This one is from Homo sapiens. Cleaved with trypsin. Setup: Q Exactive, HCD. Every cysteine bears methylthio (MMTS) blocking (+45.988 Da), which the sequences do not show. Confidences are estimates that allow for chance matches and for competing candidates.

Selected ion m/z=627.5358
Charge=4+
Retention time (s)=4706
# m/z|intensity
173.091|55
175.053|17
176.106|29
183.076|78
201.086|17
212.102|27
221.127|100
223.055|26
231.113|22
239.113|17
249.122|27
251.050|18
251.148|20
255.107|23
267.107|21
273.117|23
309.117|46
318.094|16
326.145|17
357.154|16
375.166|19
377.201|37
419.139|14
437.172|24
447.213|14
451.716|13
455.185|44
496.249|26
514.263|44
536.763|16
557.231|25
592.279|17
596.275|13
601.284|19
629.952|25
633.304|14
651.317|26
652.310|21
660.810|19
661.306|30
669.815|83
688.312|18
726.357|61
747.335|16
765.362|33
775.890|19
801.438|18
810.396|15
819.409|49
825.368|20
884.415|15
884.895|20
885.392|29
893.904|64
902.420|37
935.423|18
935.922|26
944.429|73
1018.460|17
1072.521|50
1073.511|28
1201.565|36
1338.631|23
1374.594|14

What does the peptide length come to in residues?
It has 22 residues.

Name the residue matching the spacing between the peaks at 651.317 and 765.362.
The interval measures 114.045 and matches asparagine (N), residue mass 114.043.

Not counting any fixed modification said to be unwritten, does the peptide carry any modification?
None to report.

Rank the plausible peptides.
EAGNTFTCSVLHEGLHNHHTEK, 0.99

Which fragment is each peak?
669.815 (y11 2+), 183.076 (b2-H2O), 944.429 (y16 2+), 893.904 (y15 2+), 726.357 (y12 2+), 173.091 (a2), 1072.521 (y9), 819.409 (y14 2+), 455.185 (b5-H2O), 514.263 (y4), 377.201 (y3), 902.420 (y7), 1201.565 (y10), 765.362 (y6), 661.306 (y11-NH3 2+), 885.392 (y7-NH3), 249.122 (y4-NH3 2+), 223.055 (TC-CO internal), 651.317 (y5), 935.922 (y16-NH3 2+), 496.249 (y4-H2O), 629.952 (y16 3+), 255.107 (GNT-H2O internal), 273.117 (GNT internal), 1338.631 (y11), 267.107 (HE internal), 251.148 (LH internal), 884.895 (y15-H2O 2+), 775.890 (y13 2+), 601.284 (y10 2+), 660.810 (y11-H2O 2+), 935.423 (y16-H2O 2+), 251.050 (TC internal), 201.086 (b2), 239.113 (HT internal), 592.279 (y10-H2O 2+), 536.763 (y9 2+), 810.396 (y14-H2O 2+), 884.415 (y7-H2O), 633.304 (y5-H2O), 451.716 (y7 2+), 596.275 (y15 3+)

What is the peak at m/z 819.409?
The ion y14 2+ gives the peak at m/z 819.409; it corresponds to the last 14 residues (SVLHEGLHNHHTEK), charge 2+.

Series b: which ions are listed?
b2.

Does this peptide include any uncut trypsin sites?
None present.

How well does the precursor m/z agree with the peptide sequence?
Theoretical m/z = 627.5352, thus error = +0.9 ppm.